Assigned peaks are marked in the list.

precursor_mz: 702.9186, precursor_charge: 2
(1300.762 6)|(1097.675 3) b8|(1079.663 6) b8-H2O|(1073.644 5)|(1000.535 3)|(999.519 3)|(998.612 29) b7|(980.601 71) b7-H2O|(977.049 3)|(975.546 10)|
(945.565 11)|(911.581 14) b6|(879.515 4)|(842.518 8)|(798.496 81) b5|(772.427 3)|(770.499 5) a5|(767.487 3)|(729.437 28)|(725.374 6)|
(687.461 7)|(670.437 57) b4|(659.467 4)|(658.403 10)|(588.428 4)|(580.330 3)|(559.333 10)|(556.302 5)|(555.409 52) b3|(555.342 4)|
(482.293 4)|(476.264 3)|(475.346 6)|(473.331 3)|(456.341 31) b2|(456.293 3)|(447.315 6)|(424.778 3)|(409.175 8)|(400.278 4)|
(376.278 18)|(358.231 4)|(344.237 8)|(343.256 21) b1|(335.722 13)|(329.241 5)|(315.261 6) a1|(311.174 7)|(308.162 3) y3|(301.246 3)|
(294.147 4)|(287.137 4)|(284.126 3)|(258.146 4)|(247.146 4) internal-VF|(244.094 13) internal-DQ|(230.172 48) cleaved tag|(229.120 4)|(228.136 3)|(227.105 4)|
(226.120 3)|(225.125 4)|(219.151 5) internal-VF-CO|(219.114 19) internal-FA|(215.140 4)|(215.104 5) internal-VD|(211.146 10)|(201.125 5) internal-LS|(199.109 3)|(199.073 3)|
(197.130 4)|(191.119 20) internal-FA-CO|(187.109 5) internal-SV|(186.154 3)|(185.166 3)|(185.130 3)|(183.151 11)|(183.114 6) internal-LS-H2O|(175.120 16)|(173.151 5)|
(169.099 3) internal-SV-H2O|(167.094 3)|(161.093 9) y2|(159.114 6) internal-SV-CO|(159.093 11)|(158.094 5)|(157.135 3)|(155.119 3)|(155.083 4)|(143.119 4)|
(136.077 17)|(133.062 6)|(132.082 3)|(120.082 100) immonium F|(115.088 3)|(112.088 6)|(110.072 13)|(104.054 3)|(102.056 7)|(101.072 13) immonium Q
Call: [TMT6plex]-ILVDQLSVFAA
Confidence in the match: confident, 99%
PTMs: a TMT 6/10/11-plex tag on the N-terminus; Theoretical neutral mass: 1403.8227 Da; Error: -0.0 ppm; Intensity explained: 60%; Bonds covered: 9 of 10; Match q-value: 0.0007; Organism: Cupriavidus necator; Measured neutral mass: 1403.823 Da; Termini: one end was not made by the enzyme

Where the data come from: Derived from Cupriavidus necator H16. The study examines how Cupriavidus necator H16 responds to nitrogen limitation, which induces PHA bioplastic production. Cells were grown 48 h in minimal gluconate medium with full or limited ammonium. They were compared by expression proteomics and by TMT-labelled thermal proteome profiling of intact cells across a heat gradient. Sample details: strain: H16; material: cells. Cleavage enzyme: trypsin. Data acquired on Q Exactive. Fragment peaks have been charge-reduced to 1+ wherever their charge could be determined.